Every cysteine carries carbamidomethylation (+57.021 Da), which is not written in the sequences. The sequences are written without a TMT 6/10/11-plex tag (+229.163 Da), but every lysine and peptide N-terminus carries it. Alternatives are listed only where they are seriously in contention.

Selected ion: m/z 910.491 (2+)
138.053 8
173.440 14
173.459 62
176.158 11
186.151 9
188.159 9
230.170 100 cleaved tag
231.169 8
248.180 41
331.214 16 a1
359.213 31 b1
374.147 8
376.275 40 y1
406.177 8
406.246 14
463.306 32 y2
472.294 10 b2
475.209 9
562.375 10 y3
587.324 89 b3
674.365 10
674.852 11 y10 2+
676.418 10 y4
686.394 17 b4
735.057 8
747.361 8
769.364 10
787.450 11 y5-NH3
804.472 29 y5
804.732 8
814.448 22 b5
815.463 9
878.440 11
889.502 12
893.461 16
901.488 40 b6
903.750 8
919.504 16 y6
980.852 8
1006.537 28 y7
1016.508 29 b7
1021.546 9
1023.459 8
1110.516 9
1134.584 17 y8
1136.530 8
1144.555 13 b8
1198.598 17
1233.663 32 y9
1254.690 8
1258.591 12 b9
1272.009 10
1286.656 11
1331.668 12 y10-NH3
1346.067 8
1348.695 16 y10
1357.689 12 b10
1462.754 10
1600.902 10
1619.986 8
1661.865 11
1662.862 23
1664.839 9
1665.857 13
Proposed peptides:
1. ELDVQSDQNVSK, probability 99%
Modifications: only the fixed ones | Formula: C71[13C]8H132N18[15N]2O28 | Explained intensity: 57% | Bond coverage: 11 of 11 | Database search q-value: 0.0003 | Observed mass: 1818.967 Da | Residues the ladder does not order: none

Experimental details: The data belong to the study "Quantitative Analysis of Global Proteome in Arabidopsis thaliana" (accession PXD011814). The sample was obtained from Arabidopsis thaliana. Experimental condition: material: seedling. The sample was digested using trypsin. How were the spectra acquired? On Q Exactive, using HCD.